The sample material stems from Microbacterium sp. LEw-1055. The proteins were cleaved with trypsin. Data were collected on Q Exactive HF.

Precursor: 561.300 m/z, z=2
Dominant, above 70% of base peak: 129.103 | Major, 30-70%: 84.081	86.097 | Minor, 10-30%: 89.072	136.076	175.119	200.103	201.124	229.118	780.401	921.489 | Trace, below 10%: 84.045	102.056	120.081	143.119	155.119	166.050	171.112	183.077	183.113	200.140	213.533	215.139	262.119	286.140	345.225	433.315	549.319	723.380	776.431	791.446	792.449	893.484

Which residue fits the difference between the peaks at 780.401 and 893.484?
Spacing 113.083 -> leucine or isoleucine (L/I), residue mass 113.084.

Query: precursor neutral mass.
The neutral mass is 1120.585 Da, from (m/z − 1.00728) × 2.

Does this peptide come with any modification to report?
Negative.

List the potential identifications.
{"VEIGSYQGIR": "almost certain"}

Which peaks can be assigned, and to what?
y1 (175.119) | y3 (345.225) | y6 (723.380) | y7 (780.401) | y8 (893.484) | b2 (229.118) | a2 (201.124) | imm. E-H2O (84.045) | imm. L/I (86.097) | imm. E (102.056) | imm. Y (136.076)

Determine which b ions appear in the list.
b2.

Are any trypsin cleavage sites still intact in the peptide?
The peptide contains none.